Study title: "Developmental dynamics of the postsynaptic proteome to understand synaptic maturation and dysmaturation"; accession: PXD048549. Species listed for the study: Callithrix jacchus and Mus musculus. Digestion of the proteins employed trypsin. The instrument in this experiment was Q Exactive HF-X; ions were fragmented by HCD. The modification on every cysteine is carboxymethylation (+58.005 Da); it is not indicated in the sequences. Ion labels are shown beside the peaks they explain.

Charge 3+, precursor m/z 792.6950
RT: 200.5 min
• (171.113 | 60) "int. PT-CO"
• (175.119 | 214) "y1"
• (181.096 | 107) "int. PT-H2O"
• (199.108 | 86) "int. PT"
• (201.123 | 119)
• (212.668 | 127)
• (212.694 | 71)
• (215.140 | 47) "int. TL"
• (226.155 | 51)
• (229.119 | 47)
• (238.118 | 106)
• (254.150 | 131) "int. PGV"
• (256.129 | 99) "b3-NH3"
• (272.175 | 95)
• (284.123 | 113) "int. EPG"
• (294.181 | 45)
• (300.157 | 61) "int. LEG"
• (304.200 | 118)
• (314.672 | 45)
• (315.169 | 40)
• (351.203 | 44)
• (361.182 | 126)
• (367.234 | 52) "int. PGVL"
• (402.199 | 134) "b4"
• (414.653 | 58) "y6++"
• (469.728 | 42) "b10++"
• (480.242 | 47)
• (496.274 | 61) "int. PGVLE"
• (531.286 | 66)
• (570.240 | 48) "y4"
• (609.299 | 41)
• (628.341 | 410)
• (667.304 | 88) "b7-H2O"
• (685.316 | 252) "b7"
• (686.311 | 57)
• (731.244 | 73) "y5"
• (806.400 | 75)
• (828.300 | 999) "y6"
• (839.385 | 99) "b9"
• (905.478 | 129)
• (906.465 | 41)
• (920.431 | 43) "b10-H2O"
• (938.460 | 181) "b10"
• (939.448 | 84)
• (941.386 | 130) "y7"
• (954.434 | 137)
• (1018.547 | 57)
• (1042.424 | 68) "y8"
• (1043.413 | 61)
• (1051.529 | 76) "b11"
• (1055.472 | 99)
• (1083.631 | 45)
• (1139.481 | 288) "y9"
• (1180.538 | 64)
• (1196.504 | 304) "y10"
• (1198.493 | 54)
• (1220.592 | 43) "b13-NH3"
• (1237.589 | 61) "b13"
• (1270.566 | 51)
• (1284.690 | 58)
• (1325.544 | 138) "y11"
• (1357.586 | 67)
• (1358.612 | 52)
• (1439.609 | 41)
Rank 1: SGKEPGEPGVLEGPTLPCCYAR
Match confidence: good
Not ruled out: none in contention
Modifications: only the fixed ones
Calculated monoisotopic mass: 2375.0773 Da
Bonds covered: 13 of 21
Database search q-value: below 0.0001
From protein: Bassoon presynaptic cytomatrix protein (BSN, F6T4B8)
Protein's organism: Callithrix jacchus